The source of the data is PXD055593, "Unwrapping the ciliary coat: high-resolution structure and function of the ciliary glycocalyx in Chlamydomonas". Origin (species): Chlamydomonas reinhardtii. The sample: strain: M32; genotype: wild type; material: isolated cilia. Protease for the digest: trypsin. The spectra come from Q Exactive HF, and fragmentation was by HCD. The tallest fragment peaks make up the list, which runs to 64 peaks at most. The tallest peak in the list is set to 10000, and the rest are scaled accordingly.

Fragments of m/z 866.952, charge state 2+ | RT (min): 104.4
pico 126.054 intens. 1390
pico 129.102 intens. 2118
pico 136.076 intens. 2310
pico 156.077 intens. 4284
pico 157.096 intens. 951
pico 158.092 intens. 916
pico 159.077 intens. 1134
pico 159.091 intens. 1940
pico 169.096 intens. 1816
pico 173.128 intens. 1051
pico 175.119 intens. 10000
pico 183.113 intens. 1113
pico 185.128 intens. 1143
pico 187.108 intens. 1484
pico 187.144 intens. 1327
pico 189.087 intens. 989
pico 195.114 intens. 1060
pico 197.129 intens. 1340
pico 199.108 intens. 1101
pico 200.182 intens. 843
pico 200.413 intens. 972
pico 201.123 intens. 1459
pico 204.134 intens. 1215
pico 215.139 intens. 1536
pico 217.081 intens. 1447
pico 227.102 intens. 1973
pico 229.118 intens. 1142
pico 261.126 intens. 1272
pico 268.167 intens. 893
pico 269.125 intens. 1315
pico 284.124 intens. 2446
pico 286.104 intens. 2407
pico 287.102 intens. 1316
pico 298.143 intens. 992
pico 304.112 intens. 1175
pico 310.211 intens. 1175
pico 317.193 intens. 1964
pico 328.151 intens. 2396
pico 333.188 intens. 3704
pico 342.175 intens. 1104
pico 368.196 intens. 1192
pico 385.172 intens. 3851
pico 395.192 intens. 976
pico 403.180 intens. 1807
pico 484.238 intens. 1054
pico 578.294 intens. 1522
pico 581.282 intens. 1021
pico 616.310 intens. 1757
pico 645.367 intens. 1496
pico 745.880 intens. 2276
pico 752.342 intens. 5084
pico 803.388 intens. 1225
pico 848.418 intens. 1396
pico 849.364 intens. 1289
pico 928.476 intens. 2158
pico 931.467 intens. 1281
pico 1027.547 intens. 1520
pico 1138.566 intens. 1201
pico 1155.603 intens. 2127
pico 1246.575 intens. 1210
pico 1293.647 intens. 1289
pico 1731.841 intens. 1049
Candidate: PETLHQVLAQPADASR (confidence 0.99)
Formula: C74H121N23O25
Matched intensity: 30%
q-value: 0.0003
Peptide ends: one end was not made by the enzyme
Explained peaks: 158.092 y1-NH3, 175.119 y1, 199.108 a2, 227.102 b2, 284.124 internal PAD, 328.151 b3, 333.188 y3, 578.294 b5, 616.310 y6, 928.476 y9, 1027.547 y10, 1138.566 y11-NH3, 1155.603 y11